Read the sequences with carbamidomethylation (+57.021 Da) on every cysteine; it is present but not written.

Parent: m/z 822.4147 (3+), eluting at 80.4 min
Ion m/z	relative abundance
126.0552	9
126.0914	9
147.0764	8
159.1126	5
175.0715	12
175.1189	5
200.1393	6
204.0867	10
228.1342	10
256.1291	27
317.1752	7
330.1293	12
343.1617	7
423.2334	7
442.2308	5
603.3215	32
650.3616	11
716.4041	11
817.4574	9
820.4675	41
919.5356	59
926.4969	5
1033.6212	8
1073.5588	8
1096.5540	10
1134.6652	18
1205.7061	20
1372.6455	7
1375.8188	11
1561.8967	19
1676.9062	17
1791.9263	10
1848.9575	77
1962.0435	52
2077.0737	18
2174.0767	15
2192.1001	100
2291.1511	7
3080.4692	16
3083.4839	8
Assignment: SSVN[+0.9840]DIGDDWKATRVGINIFTR
Reliability: 0.95
Runners-up: n/a
Error: -5.0 ppm | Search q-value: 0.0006 | Protein: Avidin (AVD, P02701) | Position in protein: 125-146 | Measured neutral mass: 2464.222 Da | Order taken from the database: K11-R14, G16-I17, N18-I19, F20-T21
Ions assigned: {"147.0764": "a2", "175.0715": "b2", "175.1189": "y1", "200.1393": "int. KA", "228.1342": "int. IN", "256.1291": "b3-H2O", "317.1752": "y5-NH3 2+", "330.1293": "int. VN[+0.9840]D", "423.2334": "y3", "650.3616": "y5", "820.4675": "y7", "919.5356": "y8", "1096.5540": "y19 2+", "1375.8188": "y12", "1561.8967": "y13", "1676.9062": "y14", "1791.9263": "y15", "1848.9575": "y16", "1962.0435": "y17", "2077.0737": "y18", "2174.0767": "y19-H2O", "2192.1001": "y19", "2291.1511": "b21"}

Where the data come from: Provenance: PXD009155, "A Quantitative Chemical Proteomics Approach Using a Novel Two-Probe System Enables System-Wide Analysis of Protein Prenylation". Species listed for the study: Homo sapiens and Mus musculus. Proteins were subjected to digestion with trypsin. For these measurements the instrument was Q Exactive.